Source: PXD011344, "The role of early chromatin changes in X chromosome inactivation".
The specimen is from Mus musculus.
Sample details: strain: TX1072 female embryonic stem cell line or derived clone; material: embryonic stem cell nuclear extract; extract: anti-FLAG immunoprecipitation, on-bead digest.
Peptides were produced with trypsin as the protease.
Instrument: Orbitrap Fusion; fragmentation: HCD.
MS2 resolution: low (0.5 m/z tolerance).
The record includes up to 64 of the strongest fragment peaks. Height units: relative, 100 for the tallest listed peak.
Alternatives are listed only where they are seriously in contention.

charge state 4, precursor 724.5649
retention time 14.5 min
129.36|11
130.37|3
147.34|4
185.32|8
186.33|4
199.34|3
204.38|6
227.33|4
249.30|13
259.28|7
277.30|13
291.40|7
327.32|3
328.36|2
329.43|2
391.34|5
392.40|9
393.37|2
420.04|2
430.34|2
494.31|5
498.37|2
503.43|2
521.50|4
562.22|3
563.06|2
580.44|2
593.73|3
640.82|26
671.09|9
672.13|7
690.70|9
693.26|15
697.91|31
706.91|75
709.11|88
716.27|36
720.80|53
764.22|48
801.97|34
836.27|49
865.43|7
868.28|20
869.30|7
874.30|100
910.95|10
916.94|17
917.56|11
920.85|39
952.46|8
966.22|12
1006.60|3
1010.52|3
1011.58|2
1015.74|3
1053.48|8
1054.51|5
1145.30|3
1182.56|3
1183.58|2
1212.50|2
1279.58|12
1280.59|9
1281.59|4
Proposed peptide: M(+15.99)ENCLGDSRHEAEKPETSENTETSGK
Conf.: confident
Alternative assignments: none in contention
Molecular formula: C113H183N35O50S2; Calculated monoisotopic mass: 2894.2294 Da; Precursor mass error: +0.4 ppm; Intensity explained: 19%; Backbone bonds with an ion: 17 of 25; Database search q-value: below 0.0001; Observed mass: 2894.230 Da
Annotation: y25^3+ at 916.94; a2 at 249.30; b2 at 277.30; y12 at 1279.58; y1-H2O at 129.36; y12 M+1 at 1280.59; y4 at 392.40; y10 at 1053.48; y9 at 952.46; y8 at 865.43; y3 at 291.40; b2-H2O at 259.28; y2 at 204.38; y10 M+1 at 1054.51; b3 at 391.34; b4 at 494.31; y1 at 147.34; y5 at 521.50; y21^2+ at 1145.30; y18^2+ at 1015.74; y11 at 1182.56; b10^2+ at 580.44; y5-H2O at 503.43; y4 M+1 at 393.37; y11 M+1 at 1183.58